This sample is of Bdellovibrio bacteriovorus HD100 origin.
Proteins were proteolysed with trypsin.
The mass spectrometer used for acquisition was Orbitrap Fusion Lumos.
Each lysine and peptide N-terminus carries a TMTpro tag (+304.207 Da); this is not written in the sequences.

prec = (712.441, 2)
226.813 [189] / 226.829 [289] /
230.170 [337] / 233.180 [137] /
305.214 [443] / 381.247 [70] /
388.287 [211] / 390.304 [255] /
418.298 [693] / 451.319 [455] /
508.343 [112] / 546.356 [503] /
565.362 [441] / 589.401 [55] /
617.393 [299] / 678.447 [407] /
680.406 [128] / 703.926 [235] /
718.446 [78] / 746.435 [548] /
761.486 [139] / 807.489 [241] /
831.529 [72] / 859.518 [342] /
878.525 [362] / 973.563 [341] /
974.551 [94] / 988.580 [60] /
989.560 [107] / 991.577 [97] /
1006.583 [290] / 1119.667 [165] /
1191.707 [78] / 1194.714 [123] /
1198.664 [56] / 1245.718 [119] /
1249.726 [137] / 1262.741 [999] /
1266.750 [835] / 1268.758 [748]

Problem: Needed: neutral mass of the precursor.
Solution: In daltons, 1422.867, from (m/z − 1.00728) × 2.

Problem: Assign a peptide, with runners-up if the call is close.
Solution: LQAELNK (0.99)

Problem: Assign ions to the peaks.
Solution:
ion	m/z
whole tag	305.214
a1	390.304
b1	418.298
y1	451.319
b2	546.356
y2	565.362
a3	589.401
b3	617.393
y3	678.447
precursor-NH3^2	703.926
a4	718.446
b4	746.435
y4	807.489
a5	831.529
b5	859.518
y5	878.525
b6	973.563
y6-H2O	988.580
y6-NH3	989.560
y6	1006.583

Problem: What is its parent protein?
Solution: Phospholipase D family protein (Bd1516, Q6MMV7), residues 63 to 69.